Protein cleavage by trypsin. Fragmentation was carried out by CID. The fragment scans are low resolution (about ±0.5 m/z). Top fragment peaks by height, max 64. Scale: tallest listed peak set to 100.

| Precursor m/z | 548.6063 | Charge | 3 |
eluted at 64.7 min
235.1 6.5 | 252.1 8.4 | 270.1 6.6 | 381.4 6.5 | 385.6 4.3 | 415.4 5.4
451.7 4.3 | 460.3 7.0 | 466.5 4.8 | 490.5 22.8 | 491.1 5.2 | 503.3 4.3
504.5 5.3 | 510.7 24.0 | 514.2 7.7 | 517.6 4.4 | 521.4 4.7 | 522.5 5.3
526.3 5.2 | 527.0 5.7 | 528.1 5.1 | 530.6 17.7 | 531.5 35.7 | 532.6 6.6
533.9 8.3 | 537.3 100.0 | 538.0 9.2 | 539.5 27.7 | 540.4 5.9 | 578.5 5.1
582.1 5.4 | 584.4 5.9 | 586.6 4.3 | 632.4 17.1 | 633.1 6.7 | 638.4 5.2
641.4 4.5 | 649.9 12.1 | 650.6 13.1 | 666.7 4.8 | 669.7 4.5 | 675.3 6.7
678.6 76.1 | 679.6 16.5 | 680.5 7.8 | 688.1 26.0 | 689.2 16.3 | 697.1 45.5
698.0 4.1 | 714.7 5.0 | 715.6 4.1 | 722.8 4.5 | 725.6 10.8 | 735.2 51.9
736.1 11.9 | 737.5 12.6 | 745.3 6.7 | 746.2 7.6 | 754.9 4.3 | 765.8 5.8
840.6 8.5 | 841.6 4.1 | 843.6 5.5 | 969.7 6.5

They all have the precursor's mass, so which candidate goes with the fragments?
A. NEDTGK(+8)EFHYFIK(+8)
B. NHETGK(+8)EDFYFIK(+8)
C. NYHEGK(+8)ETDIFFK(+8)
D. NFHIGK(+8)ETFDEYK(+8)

NHETGK(+8)EDFYFIK(+8), option B. Matching the b and y ions to the spectrum gives 9 for A, 18 for B, 5 for C and 3 for D.

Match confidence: 99%
Peak annotations: 252.1 -> b2+, 381.4 -> b3+, 415.4 -> y3+, 460.3 -> b8++, 510.7 -> y12+++, 521.4 -> b5-H2O+, 533.9 -> b9++, 539.5 -> b5+, 540.4 -> b5+ iso1, 578.5 -> y4+, 582.1 -> y9++, 632.4 -> y10++, 688.1 -> y11-H2O++, 697.1 -> y11++, 725.6 -> y5+, 840.6 -> y6+, 841.6 -> y6+ iso1, 969.7 -> y7+